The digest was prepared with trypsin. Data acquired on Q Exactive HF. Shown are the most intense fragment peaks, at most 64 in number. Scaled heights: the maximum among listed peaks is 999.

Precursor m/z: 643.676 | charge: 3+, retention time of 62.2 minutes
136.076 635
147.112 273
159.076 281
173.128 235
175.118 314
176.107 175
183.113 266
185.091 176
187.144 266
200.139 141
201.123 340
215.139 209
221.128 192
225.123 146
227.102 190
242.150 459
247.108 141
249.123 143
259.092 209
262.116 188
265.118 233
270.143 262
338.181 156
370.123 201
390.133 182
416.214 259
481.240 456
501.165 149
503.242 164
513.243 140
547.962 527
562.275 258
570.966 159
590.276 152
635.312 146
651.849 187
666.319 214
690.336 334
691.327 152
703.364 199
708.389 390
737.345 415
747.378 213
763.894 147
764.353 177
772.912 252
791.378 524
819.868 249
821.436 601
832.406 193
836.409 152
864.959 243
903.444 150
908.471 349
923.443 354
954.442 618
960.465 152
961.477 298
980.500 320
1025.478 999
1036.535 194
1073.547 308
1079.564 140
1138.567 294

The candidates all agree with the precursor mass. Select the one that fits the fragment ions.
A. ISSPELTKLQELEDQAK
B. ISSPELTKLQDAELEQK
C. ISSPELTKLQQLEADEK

A, i.e. ISSPELTKLQELEDQAK.

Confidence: confident
Matched peaks: {"147.112": "y1", "173.128": "a2", "183.113": "b2-H2O", "200.139": "y2-H2O", "201.123": "b2", "270.143": "b3-H2O", "547.962": "y14^3", "590.276": "y5", "651.849": "y11^2", "703.364": "y6", "708.389": "y12^2", "772.912": "y13^2", "821.436": "y14^2", "832.406": "y7", "864.959": "y15^2", "908.471": "y16^2", "960.465": "y8", "1073.547": "y9"}
Probable co-eluting peptide: SALQEEMIAYTQSHYR (3+), giving b2 159.076, y1 175.118, y2 338.181, y4 562.275, y5 690.336, y6 791.378, y7 954.442, y8 1025.478, y9 1138.567